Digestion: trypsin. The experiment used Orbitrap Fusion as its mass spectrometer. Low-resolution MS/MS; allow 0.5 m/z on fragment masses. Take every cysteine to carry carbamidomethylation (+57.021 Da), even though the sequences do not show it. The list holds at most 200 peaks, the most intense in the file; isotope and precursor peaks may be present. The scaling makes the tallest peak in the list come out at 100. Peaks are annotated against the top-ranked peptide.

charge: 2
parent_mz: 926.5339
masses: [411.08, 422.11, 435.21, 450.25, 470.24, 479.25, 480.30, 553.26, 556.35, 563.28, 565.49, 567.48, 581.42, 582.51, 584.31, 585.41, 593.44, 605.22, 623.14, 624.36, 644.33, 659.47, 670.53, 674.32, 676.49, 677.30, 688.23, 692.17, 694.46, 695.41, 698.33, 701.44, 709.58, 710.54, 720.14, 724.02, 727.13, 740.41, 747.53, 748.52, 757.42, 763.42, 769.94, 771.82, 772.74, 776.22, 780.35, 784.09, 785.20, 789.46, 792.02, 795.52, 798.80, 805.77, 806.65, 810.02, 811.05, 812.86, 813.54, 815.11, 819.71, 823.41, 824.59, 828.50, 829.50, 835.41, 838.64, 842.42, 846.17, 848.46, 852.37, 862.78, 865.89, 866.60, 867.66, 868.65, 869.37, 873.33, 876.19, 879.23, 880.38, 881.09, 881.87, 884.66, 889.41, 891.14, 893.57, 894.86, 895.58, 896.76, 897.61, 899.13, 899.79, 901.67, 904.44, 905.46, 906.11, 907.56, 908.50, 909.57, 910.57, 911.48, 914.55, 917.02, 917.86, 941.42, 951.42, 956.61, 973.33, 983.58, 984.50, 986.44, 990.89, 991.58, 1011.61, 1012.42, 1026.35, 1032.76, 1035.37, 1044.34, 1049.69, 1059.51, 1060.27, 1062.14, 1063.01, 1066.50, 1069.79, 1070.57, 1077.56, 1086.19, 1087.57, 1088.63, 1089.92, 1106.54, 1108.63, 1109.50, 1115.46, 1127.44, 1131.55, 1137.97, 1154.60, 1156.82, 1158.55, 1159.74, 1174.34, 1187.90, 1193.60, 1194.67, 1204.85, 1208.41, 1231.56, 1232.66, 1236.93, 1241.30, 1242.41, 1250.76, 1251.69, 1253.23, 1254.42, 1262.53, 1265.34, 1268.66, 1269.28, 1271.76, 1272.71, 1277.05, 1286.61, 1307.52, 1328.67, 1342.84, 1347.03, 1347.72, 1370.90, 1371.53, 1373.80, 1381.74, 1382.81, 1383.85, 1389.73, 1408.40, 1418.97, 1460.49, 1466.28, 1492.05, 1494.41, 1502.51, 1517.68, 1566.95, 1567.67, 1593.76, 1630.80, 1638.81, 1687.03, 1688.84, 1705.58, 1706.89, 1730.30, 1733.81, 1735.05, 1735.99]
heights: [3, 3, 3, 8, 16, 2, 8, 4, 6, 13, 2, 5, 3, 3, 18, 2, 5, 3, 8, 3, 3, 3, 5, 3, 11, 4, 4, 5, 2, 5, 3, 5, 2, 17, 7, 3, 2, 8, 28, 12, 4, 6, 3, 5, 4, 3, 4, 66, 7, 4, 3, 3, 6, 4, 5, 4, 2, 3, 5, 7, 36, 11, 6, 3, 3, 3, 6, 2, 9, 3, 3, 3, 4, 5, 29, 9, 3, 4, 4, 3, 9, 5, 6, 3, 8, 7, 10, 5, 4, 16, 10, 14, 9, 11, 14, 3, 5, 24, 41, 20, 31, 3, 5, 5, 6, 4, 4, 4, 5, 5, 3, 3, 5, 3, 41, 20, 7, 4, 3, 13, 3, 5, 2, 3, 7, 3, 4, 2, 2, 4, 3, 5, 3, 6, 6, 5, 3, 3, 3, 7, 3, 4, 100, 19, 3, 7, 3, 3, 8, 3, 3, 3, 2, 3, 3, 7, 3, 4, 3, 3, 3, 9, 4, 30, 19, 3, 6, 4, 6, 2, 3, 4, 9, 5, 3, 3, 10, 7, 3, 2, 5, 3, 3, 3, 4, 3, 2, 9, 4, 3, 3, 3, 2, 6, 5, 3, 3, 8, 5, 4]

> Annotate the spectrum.
1158.55 (y9+), 784.09 (y13++), 1011.61 (y8+), 819.71 (y14++), 910.57 (y7+), 1271.76 (y10+), 747.53 (y6+), 1012.42 (y8+ M+1), 1272.71 (y10+ M+1), 1159.74 (y9+ M+1), 584.31 (y5+), 470.24 (y4+), 563.28 (b6-H2O+), 748.52 (y6+ M+1), 676.49 (b7-H2O+), 893.57 (y7-NH3+), 1382.81 (b12+), 1370.90 (y11+), 1268.66 (b11+), 1566.95 (y13+), 1250.76 (b11-H2O+), 1383.85 (b12+ M+1), 677.30 (b7-H2O+ M+1), 581.42 (b6+), 1251.69 (b11-H2O+ M+1), 911.48 (y7+ M+1), 585.41 (y5+ M+1), 694.46 (b7+)

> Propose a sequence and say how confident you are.
LTAPVVLFTYYNPILK
Confidence: 99%

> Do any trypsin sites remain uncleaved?
Missed sites: 0.

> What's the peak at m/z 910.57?
m/z 910.57 is labelled y7+, which refers to the last 7 residues (YYNPILK), charge 1+.

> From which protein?
Tryptophan synthase (KP509_37G003000, A0A8T2Q5R5), residues 141 to 156.